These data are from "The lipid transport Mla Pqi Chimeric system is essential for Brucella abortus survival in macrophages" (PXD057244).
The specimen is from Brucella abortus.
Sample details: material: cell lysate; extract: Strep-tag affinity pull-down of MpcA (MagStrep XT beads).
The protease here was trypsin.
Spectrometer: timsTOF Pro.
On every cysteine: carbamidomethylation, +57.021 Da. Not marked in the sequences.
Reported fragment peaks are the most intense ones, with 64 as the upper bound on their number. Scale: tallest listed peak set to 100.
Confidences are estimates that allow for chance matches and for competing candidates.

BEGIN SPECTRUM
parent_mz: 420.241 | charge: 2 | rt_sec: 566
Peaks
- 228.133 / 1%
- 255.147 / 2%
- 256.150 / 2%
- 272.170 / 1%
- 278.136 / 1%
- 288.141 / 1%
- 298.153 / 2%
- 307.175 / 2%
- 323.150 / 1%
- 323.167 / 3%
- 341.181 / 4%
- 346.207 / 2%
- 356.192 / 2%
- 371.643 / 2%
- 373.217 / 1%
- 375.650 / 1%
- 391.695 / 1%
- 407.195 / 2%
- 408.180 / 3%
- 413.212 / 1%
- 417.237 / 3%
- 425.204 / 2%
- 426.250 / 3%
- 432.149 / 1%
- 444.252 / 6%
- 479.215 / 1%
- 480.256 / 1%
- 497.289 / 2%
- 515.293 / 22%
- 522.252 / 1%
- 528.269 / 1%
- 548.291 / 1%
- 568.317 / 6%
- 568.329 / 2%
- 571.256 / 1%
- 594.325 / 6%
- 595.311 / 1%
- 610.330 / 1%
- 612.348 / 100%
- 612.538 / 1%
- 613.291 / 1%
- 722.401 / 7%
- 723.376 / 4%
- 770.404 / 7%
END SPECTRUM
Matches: {"VQPAATPR": "99%"}
Modifications: none; Formula: C36H62N12O11; Calculated monoisotopic mass: 838.4661 Da; Matched intensity: 78%; Cleavages seen: 5 of 7; Neutral mass: 838.467 Da
Annotation:
* 228.133 = b2
* 255.147 = y2-NH3
* 272.170 = y2
* 307.175 = b3-H2O
* 341.181 = internal PAAT
* 356.192 = y3-NH3
* 373.217 = y3
* 426.250 = y4-H2O
* 444.252 = y4
* 497.289 = y5-H2O
* 515.293 = y5
* 568.317 = b6
* 594.325 = y6-H2O
* 595.311 = y6-NH3
* 612.348 = y6
* 722.401 = y7-H2O
* 723.376 = y7-NH3